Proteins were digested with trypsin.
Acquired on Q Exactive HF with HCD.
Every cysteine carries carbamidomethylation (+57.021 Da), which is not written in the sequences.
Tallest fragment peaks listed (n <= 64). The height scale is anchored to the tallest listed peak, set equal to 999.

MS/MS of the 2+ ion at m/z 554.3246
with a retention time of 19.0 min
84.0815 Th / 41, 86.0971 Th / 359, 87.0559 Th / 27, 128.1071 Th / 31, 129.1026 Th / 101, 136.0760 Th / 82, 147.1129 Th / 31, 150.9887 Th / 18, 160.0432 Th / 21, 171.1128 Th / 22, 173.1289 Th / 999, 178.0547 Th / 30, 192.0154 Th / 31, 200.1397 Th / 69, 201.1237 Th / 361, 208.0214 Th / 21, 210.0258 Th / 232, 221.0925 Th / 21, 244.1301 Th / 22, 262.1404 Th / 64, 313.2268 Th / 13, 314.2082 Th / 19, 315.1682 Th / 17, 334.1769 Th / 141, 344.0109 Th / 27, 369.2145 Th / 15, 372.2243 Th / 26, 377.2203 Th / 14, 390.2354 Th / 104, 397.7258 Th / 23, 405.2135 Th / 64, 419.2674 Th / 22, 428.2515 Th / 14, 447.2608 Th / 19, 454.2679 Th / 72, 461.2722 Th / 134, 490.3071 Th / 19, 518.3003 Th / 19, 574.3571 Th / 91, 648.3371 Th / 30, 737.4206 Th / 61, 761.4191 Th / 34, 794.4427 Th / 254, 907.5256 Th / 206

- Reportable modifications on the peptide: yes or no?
  Negative.

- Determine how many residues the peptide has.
  Residues: 10.

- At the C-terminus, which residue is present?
  Lysine, i.e. K.

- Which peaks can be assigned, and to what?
  y1+ +K at 147.11, y2+ +D at 262.14, y3+ +K at 390.24, y4+ +A at 461.27, y5+ +L at 574.36, y6+ +Y at 737.42, y6++ at 369.21, y7+ +G at 794.44, y7++ at 397.73, y8+ +L at 907.53, y8++ at 454.27, b2+ +SI at 201.12, b3+ +L at 314.21, y1-H2O+ at 129.10, y2-H2O+ at 244.13, y3-H2O+ at 372.22, a2+ at 173.13, internal-LG at 171.11, internal-AK at 200.14, internal-GY at 221.09, internal-LAK at 313.23, internal-AKD at 315.17, internal-LGY at 334.18, internal-GYLA at 405.21, internal-LAKD at 428.25, internal-ILGY at 447.26, imm. K-NH3 at 84.08, imm. L/I at 86.10, imm. Y at 136.08

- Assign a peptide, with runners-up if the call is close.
  * SILGYLAKDK (0.99)

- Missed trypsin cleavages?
  After K8; 1 in total.

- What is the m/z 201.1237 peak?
  At m/z 201.1237: b2+, corresponding to the first 2 residues (SI), charge 1+.